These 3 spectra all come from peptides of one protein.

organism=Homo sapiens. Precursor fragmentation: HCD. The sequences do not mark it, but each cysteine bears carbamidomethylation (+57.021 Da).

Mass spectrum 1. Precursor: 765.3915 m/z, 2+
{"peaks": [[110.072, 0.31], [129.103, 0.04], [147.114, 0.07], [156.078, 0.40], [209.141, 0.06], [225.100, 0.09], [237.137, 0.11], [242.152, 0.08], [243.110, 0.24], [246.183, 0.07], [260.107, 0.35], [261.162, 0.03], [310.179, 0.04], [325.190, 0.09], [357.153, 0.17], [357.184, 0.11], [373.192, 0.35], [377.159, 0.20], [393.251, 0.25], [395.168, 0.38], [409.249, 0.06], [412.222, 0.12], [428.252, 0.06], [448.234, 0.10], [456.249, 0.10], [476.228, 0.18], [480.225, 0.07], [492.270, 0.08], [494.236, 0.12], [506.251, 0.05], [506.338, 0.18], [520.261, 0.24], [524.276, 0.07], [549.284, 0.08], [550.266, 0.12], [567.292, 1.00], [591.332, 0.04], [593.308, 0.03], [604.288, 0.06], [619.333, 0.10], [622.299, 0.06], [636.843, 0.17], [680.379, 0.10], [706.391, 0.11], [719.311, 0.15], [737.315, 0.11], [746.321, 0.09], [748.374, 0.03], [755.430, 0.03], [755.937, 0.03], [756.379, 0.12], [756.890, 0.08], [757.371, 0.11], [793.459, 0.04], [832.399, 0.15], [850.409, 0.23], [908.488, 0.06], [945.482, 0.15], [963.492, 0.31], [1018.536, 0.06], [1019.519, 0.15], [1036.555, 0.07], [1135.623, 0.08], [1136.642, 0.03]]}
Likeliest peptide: EQHVQDIIPINSH
Match probability: 0.99
Marked peaks: [(156.078, "y1"), (243.110, "y2"), (357.153, "y3"), (567.292, "y5"), (680.379, "y6"), (793.459, "y7"), (908.488, "y8"), (1036.555, "y9"), (1135.623, "y10"), (636.843, "y11²⁺"), (395.168, "b3"), (494.236, "b4"), (622.299, "b5"), (850.409, "b7"), (963.492, "b8"), (225.100, "y2-H2O"), (549.284, "y5-H2O"), (550.266, "y5-NH3"), (1018.536, "y9-H2O"), (1019.519, "y9-NH3"), (377.159, "b3-H2O"), (476.228, "b4-H2O"), (604.288, "b5-H2O"), (719.311, "b6-H2O"), (832.399, "b7-H2O"), (945.482, "b8-H2O"), (756.379, "precursor-H2O²⁺"), (209.141, "internal HV-CO"), (237.137, "internal HV"), (325.190, "internal PIN"), (412.222, "internal PINS"), (456.249, "internal VQDI"), (480.225, "internal HVQD"), (110.072, "imm H")]

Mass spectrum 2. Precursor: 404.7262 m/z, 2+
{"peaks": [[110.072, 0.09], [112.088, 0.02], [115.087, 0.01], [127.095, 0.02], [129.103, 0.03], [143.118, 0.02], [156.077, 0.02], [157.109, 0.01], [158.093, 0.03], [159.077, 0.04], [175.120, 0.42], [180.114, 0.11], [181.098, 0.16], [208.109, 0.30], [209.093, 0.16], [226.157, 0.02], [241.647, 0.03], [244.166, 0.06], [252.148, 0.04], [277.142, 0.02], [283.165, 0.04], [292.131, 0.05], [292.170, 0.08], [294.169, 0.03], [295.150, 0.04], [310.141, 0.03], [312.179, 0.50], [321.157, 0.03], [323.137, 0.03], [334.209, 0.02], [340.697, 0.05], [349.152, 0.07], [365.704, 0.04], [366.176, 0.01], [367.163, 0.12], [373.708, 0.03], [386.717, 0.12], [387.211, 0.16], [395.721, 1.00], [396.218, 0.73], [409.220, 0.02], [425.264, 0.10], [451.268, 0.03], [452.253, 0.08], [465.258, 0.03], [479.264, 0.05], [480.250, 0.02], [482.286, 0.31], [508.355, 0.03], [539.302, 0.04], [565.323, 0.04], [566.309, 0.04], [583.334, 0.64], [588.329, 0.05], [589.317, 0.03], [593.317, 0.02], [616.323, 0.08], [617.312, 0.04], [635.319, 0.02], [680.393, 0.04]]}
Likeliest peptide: QPTGIHR
Match probability: 0.99
Marked peaks: [(175.120, "y1"), (312.179, "y2"), (425.264, "y3"), (482.286, "y4"), (241.647, "y4²⁺"), (583.334, "y5"), (292.170, "y5²⁺"), (680.393, "y6"), (340.697, "y6²⁺"), (157.109, "y1-H2O"), (158.093, "y1-NH3"), (294.169, "y2-H2O"), (295.150, "y2-NH3"), (465.258, "y4-NH3"), (565.323, "y5-H2O"), (566.309, "y5-NH3"), (283.165, "y5-H2O²⁺"), (208.109, "b2-H2O"), (209.093, "b2-NH3"), (310.141, "b3-NH3"), (366.176, "b4-H2O"), (367.163, "b4-NH3"), (479.264, "b5-H2O"), (480.250, "b5-NH3"), (616.323, "b6-H2O"), (617.312, "b6-NH3"), (395.721, "precursor-H2O²⁺"), (396.218, "precursor-NH3²⁺"), (159.077, "internal TG"), (409.220, "internal TGIH"), (110.072, "imm H"), (112.088, "imm R-NH3")]

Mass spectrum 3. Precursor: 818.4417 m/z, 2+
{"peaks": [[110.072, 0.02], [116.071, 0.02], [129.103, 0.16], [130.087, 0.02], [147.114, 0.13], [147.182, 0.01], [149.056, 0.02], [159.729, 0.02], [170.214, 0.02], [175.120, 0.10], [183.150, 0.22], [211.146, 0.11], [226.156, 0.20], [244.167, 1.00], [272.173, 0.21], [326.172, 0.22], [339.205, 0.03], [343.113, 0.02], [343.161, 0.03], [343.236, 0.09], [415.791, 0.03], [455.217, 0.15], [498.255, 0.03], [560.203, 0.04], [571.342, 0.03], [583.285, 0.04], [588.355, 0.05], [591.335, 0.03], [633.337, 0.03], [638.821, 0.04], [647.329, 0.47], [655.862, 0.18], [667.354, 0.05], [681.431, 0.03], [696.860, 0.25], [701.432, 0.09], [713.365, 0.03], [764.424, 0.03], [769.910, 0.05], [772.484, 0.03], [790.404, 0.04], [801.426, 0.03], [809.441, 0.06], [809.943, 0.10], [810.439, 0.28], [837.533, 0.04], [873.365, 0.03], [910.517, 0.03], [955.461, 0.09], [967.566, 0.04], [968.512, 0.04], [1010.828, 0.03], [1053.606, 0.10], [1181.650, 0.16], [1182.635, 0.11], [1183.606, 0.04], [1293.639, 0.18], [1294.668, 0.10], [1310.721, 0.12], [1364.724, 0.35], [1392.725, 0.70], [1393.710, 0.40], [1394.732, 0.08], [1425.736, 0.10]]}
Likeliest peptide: PLDEGASERPLQVPK
Match probability: 0.99
Marked peaks: [(147.114, "y1"), (244.167, "y2"), (343.236, "y3"), (681.431, "y6"), (837.533, "y7"), (1053.606, "y9"), (1181.650, "y11"), (591.335, "y11²⁺"), (1310.721, "y12"), (655.862, "y12²⁺"), (1425.736, "y13"), (713.365, "y13²⁺"), (769.910, "y14²⁺"), (211.146, "b2"), (326.172, "b3"), (455.217, "b4"), (955.461, "b9"), (583.285, "b11²⁺"), (1293.639, "b12"), (647.329, "b12²⁺"), (1392.725, "b13"), (696.860, "b13²⁺"), (129.103, "y1-H2O"), (130.087, "y1-NH3"), (226.156, "y2-H2O"), (638.821, "b12-NH3²⁺"), (183.150, "a2"), (1364.724, "a13"), (809.441, "precursor-H2O²⁺"), (339.205, "internal PLQ"), (809.943, "precursor-H2O²⁺+i")]

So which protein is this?
Inositol polyphosphate 5-phosphatase OCRL (OCRL, Q01968).

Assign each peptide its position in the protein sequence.
EQHVQDIIPINSH (49-61), QPTGIHR (169-175), PLDEGASERPLQVPK (722-736).

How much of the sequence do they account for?
35 of 901 amino acid residues (4%).